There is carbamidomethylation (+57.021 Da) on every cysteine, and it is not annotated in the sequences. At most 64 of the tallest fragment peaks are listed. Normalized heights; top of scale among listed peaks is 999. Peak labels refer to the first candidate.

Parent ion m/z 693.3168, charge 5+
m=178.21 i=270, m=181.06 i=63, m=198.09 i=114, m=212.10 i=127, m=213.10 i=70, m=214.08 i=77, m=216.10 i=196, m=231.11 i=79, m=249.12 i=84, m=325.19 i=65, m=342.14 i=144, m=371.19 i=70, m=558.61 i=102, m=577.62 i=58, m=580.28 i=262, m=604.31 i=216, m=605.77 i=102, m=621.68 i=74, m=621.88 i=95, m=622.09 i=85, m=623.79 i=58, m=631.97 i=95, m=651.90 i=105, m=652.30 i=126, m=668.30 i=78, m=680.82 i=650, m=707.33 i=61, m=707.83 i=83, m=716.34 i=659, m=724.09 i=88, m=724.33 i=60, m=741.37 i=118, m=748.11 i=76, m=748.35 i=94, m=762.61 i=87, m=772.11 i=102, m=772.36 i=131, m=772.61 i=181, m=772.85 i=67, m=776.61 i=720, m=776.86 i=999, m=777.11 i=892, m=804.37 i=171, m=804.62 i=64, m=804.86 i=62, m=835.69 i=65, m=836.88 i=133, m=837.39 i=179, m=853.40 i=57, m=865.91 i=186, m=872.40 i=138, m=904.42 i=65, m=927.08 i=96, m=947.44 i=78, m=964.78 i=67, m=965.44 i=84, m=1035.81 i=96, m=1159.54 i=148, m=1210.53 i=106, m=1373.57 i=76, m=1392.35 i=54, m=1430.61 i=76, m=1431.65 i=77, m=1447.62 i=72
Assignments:
604.31 y6
741.37 y7 +H
904.42 y8 +Y
1159.54 y11 +PAS
580.28 y11(2+)
623.79 y12(2+) +S
652.30 y13(2+) +G
680.82 y14(2+) +G
1431.65 y15 +A
716.34 y15(2+)
837.39 y16(2+) +K(+114.04)
558.61 y16(3+)
865.91 y17(2+) +G
577.62 y17(3+)
947.44 y18(2+) +Y
631.97 y18(3+)
927.08 y26(3+)
964.78 y27(3+) +L
872.40 b9
724.33 y7-NH3
707.33 y15-H2O(2+)
707.83 y15-NH3(2+)
214.08 b3-H2O
342.14 b4-H2O
325.19 int PNL
Proposed sequence: GSSQPNLSTSHSEQEYGK(+114.04)AGGSPASYHGSTSPR (prob. 0.90)
Modified residues: a diglycine remnant of ubiquitin on K18
Share of listed intensity explained: 39%
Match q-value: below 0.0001
Measured neutral mass: 3461.548 Da

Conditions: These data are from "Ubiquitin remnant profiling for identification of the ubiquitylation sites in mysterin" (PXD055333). The sample was sourced from Homo sapiens. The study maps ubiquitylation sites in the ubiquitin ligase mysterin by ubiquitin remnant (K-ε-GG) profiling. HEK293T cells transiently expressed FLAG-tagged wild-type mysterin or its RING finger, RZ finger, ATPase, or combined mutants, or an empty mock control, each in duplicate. Sample conditions: strain: HEK293T; material: cells; genotype: mysterin RZ finger mutant (H4509A) overexpression; extract: K-ε-GG ubiquitin remnant peptide enrichment. Digestion of the proteins employed trypsin. Instrument used: Orbitrap Fusion Lumos. Fragmentation used: HCD.